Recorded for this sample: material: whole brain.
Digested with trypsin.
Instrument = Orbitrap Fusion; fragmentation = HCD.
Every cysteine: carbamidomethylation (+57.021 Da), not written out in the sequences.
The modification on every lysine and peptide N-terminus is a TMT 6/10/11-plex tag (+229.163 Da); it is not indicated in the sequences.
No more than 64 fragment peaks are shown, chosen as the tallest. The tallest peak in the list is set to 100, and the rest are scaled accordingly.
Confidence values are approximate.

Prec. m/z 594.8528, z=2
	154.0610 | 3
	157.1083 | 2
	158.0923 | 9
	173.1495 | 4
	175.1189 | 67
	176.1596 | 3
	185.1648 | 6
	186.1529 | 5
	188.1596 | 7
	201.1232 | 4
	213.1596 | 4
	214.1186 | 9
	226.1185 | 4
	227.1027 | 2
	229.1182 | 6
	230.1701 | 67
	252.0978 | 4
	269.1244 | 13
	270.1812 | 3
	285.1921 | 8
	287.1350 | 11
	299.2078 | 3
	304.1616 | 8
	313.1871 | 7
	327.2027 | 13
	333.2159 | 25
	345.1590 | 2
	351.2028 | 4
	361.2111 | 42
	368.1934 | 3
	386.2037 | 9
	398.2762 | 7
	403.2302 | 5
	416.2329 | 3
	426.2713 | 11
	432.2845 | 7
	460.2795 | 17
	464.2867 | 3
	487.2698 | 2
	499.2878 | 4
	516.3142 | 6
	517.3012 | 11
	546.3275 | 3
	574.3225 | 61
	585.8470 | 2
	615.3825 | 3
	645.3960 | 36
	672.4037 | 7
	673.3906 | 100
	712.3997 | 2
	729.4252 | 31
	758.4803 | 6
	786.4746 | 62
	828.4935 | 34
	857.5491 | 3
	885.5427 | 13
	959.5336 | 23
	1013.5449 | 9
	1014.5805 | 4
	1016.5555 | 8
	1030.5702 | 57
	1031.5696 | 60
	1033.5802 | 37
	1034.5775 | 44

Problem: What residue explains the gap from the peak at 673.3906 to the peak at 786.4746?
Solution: Observed 113.0840, residue mass 113.0841, matched to leucine or isoleucine (L/I).

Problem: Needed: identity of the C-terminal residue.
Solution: Residue: arginine (R).

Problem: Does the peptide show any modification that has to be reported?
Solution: The answer is no.

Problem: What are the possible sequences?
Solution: MVGGVLVER (99%)

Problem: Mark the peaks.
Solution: y1+ +R = 175.1189, y2+ +E = 304.1616, y3+ +V = 403.2302, y4+ +L = 516.3142, y5+ +V = 615.3825, y6+ +G = 672.4037, y7+ +G = 729.4252, y8+ +V = 828.4935, b1+ +M = 361.2111, b2+ +V = 460.2795, b3+ +G = 517.3012, b4+ +G = 574.3225, b5+ +V = 673.3906, b6+ +L = 786.4746, b7+ +V = 885.5427, b8+ +E = 1014.5805, y1-H2O+ = 157.1083, y1-NH3+ = 158.0923, y2-NH3+ = 287.1350, y3-NH3+ = 386.2037, y7-NH3+ = 712.3997, b3-H2O+ = 499.2878, a1+ = 333.2159, a2+ = 432.2845, a4+ = 546.3275, a5+ = 645.3960, a6+ = 758.4803, a7+ = 857.5491, precursor-H2O++ = 585.8470, int. VL-CO = 185.1648, int. VE-CO = 201.1232, int. VL = 213.1596, int. VGG = 214.1186, int. VE = 229.1182, int. GVL = 270.1812, int. VGGV = 313.1871, int. GGVL = 327.2027, whole tag = 230.1701

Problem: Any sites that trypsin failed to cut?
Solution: None.

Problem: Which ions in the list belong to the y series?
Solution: y1, y2, y3, y4, y5, y6, y7 and y8.

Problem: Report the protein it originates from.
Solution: Prefoldin subunit 2 (Pfdn2, B0BN18), residues 73 to 81.

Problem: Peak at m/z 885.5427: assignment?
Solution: The peak at m/z 885.5427 is assigned to b7+, which represents the first 7 residues (MVGGVLV), charge 1+.